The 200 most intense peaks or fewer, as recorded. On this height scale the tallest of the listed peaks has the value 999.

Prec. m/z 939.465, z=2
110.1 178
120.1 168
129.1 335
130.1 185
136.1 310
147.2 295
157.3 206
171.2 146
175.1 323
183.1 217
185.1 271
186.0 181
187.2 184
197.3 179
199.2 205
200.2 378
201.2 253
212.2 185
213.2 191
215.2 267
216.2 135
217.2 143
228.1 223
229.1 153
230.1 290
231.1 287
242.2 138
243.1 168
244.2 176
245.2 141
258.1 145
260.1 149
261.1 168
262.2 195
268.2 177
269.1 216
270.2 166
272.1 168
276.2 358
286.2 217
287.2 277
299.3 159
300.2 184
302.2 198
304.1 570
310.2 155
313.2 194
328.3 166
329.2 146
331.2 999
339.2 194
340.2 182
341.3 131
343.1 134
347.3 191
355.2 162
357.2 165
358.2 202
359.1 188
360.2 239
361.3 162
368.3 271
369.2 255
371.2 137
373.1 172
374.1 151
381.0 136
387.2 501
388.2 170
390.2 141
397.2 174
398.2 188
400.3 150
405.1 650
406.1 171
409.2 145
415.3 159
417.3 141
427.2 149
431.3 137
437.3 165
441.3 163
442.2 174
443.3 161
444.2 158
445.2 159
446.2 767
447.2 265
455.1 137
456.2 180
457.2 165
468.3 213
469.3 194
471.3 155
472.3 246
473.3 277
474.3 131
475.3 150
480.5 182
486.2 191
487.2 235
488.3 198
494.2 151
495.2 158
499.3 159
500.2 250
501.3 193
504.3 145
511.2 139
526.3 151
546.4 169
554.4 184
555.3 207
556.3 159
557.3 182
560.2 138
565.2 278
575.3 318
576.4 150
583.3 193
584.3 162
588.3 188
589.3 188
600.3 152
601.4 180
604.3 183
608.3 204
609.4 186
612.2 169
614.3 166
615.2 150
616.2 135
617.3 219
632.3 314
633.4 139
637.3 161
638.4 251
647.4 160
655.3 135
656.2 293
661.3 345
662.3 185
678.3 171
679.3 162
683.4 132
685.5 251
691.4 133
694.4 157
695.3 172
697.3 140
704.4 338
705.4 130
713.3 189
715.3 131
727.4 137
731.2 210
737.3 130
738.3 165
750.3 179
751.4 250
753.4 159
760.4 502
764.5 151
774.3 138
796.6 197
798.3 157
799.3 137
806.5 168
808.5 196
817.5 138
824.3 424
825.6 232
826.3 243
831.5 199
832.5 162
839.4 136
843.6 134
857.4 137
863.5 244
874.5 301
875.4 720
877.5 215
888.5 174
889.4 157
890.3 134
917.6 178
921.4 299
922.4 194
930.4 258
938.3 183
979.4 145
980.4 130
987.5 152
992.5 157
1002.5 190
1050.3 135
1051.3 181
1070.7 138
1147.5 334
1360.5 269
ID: (+26.02)-YNTLGGVC(+57.02)LNVGC(+57.02)IPSK
Probability: 90%
Runners-up: none
PTMs: an acetaldehyde adduct on the N-terminus, carbamidomethylation on C8 and carbamidomethylation on C13; Monoisotopic mass: 1876.9175 Da; Backbone bonds with an ion: 12 of 16; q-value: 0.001; Order not shown by the fragments: Y1-N2, L4-G5, G12-C13, P15-S16
Interpreted peaks: y1 = 147.2; y3 = 331.2; y4 = 444.2; y6 = 661.3; y7 = 760.4; y8 = 874.5; y9 = 987.5; y10 = 1147.5; b2 = 304.1; b3 = 405.1; b5 = 575.3; b6 = 632.3; y1-H2O = 129.1; y2-NH3 = 217.2; y3-H2O = 313.2; b3-H2O = 387.2; b4-H2O = 500.2; b5-H2O = 557.3; b6-H2O = 614.3; a2 = 276.2; y5 or a6 = 604.3; imm Y = 136.1; b3 isotope = 406.1; b5 isotope = 576.4; b6 isotope = 633.4; y6 isotope = 662.3

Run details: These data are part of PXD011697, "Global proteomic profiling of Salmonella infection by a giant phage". The analysed material came from Salmonella phage SPN3US. Conditions of this sample: material: cells; medium: M9CA medium with glucose. Digestion: trypsin. Which instrument? Orbitrap Fusion Lumos. Fragment m/z values are accurate only to about 0.5.